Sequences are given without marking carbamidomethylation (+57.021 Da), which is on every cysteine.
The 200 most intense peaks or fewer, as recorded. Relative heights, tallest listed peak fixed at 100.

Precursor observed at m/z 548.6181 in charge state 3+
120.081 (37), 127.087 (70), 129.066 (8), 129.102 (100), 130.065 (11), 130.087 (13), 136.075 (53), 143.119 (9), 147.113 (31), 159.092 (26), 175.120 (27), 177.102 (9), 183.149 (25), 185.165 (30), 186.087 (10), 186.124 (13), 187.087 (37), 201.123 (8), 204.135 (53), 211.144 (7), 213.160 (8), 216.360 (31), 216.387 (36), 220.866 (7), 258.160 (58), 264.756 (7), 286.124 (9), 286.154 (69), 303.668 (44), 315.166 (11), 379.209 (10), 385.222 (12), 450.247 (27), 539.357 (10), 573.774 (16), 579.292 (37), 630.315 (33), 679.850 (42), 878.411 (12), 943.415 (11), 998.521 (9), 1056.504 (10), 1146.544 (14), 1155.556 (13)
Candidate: VWVIGVDRDQ(+0.98)AAEGK (likely, 80%)
Fragment ions: y1 = 147.11, y2 = 204.14, y11 = 1146.54, y11^2+ = 573.77, y12^2+ = 630.32, y13^2+ = 679.85, b2 = 286.15, b3 = 385.22, y1-18 = 129.10, y1-17 = 130.09, y2-18 = 186.12, y3-18 = 315.17, a2 = 258.16, imm W = 159.09

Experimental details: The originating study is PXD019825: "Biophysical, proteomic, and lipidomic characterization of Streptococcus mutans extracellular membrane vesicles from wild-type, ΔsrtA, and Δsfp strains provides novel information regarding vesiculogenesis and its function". Source organism: Streptococcus mutans serotype C. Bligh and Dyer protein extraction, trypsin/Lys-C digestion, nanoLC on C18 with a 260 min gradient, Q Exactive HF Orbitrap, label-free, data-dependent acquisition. Recorded for this sample: material: cytoplasmic membrane; medium: Terleckyj defined medium; genotype: wild type. The peptides come from proteins digested with trypsin. The peptides were measured on Q Exactive HF.